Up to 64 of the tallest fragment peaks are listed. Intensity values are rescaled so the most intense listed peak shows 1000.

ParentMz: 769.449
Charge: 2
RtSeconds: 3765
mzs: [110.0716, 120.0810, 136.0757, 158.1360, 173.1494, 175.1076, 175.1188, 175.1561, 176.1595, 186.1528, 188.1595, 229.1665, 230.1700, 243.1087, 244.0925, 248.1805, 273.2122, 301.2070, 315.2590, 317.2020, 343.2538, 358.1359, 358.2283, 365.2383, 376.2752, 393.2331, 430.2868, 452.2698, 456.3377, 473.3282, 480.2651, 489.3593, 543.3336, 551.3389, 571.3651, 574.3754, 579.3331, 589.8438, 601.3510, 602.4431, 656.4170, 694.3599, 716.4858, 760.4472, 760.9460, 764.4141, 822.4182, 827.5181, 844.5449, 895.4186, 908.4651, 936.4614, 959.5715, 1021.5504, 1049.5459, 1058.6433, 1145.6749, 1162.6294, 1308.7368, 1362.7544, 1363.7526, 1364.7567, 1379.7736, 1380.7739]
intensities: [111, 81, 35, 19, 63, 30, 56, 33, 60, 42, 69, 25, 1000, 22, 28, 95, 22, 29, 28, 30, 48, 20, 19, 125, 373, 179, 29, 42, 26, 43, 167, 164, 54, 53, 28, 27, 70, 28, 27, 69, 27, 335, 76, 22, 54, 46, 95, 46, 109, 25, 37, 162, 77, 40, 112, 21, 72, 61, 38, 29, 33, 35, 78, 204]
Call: (+229.16)-YSVDQNLLK(+229.16) (almost certain, 99%)
Mods: a TMT 6/10/11-plex tag on the N-terminus and a TMT 6/10/11-plex tag on K9 | Bonds covered: 8 of 8 | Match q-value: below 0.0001 | Source protein: Thimet oligopeptidase (THOP1, A0A9L0S214) | Protein's organism: Equus caballus | Precursor neutral mass: 1536.883 Da | Stretches of unproven order: none
Marked peaks: 376.2752 -> y1, 489.3593 -> y2, 602.4431 -> y3, 716.4858 -> y4, 844.5449 -> y5, 959.5715 -> y6, 1058.6433 -> y7, 1145.6749 -> y8, 393.2331 -> b1, 480.2651 -> b2, 579.3331 -> b3, 694.3599 -> b4, 822.4182 -> b5, 936.4614 -> b6, 1049.5459 -> b7, 1162.6294 -> b8, 827.5181 -> y5-NH3, 365.2383 -> a1, 452.2698 -> a2, 551.3389 -> a3, 908.4651 -> a6, 1021.5504 -> a7, 760.4472 -> parent-H2O^2, 760.9460 -> parent-NH3^2, 243.1087 -> int(QN), 244.0925 -> int(DQ), 358.1359 -> int(DQN), 136.0757 -> imm(Y), 230.1700 -> cleaved tag

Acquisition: Organism: Equus caballus. Sample details: strain: Warmblood; material: gluteus medius muscle; mixed groups: myofibrillar myopathy and control horses in one TMT10 set; extract: RIPA buffer protein extract, tryptic peptides. The sample was digested using trypsin. Acquisition was done on Q Exactive HF.